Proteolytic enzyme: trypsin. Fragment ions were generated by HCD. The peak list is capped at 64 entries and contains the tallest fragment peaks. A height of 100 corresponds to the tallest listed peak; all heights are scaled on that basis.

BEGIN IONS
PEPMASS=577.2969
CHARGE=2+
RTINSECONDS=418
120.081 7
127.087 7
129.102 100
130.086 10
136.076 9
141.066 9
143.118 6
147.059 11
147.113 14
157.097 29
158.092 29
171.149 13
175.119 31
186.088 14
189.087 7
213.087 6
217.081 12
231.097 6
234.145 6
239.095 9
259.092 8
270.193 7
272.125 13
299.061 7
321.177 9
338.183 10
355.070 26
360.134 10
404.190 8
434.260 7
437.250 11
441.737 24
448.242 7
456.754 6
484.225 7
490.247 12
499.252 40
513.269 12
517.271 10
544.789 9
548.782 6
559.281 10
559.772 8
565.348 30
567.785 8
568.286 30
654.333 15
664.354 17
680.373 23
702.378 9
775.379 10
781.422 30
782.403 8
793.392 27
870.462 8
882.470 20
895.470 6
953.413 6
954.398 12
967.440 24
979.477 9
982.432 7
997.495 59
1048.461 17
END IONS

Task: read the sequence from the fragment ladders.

Precursor m/z = 577.2969, charge = 2+, neutral mass = 1152.579 Da.

From a start of water plus a proton (19.018), the y ions read from the C-terminal end:
y1 175.119: +156.101 = R
y2 338.183: +163.064 = Y
y3 437.250: +99.067 = V
y4 565.348: +128.098 = K
y5 680.373: +115.025 = D
y6 781.422: +101.049 = T
y7 882.470: +101.048 = T
y8 997.495: +115.025 = D
From the last y ion to the whole peptide (MH+): 156.09 = perhaps R, or G + V (order unknown)

Start at 1.007 (a proton) and follow the b series from the N-terminus:
b? 157.097: +156.090 = perhaps R, or G + V (order unknown)
b? 272.125: +115.028 = D
b? 979.477: +707.352 = a stretch of undetermined residues
Remaining mass between the last b ion and MH+ - H2O: 156.10 = R

What the steps support is [gap 156.090]DTTDKVYR; they leave the rest open.

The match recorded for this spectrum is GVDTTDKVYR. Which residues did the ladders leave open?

156.090: GV, 156.090 by calculation
The peptide's calculated mass is 1152.578 Da.

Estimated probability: 0.99
What each peak is: 129.102 (a2), 136.076 (immonium Y), 157.097 (b2), 158.092 (y1-NH3), 175.119 (y1), 189.087 (int DT-CO), 217.081 (int DT), 272.125 (b3), 338.183 (y2), 437.250 (y3), 441.737 (y7++), 499.252 (y8++), 548.782 (y9++), 565.348 (y4), 568.286 (p-H2O++), 680.373 (y5), 781.422 (y6), 882.470 (y7), 979.477 (b9), 997.495 (y8)